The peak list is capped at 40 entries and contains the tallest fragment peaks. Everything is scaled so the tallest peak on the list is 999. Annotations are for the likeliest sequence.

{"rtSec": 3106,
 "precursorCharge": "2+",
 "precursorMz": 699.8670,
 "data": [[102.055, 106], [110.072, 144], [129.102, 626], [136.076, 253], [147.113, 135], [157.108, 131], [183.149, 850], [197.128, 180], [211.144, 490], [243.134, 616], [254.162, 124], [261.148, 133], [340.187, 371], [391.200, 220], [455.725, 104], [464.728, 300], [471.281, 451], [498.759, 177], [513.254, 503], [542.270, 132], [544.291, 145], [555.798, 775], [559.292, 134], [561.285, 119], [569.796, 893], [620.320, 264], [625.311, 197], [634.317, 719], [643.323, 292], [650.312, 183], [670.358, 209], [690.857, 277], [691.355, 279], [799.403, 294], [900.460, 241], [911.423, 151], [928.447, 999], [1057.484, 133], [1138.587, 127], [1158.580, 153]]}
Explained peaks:
261.148 → y2 +EI
471.281 → y4 +PI
254.162 → b2 +RP
542.270 → b5 +SSN
670.358 → b6 +K
799.403 → b7 +E
928.447 → b8 +E
464.728 → b8++
513.254 → b9++ +P
1138.587 → b10 +I
569.796 → b10++
634.317 → b11++ +E
243.134 → y2-H2O
391.200 → b7-H2O++
911.423 → b8-NH3
455.725 → b8-H2O++
561.285 → b10-NH3++
625.311 → b11-H2O++
900.460 → a8
690.857 → precursor-H2O++
691.355 → precursor-NH3++
183.149 → int. PI-CO
211.144 → int. PI
340.187 → int. EPI
102.055 → immonium E
Suggested sequence: RPSSNKEEPIEI (0.99)
Mods: none; Chemical formula: C59H99N17O22; Theoretical neutral mass: 1397.7151 Da; Precursor mass error: +3.1 ppm; Explained intensity: 71%; Bonds covered: 8 of 11; Protein match: Calponin-homology (CH) domain-containing protein (NEMVEDRAFT_v1g239614, A7RNL3); Protein positions: 2190-2201; Species: Nematostella vectensis; Precursor neutral mass: 1397.719 Da; Peptide ends: one end was not made by the enzyme; Stretches of unproven order: R1-P2, S3-N5

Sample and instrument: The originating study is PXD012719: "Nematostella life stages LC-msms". The sample was taken from Nematostella vectensis. Protease used: trypsin. Measured on Q Exactive (HCD).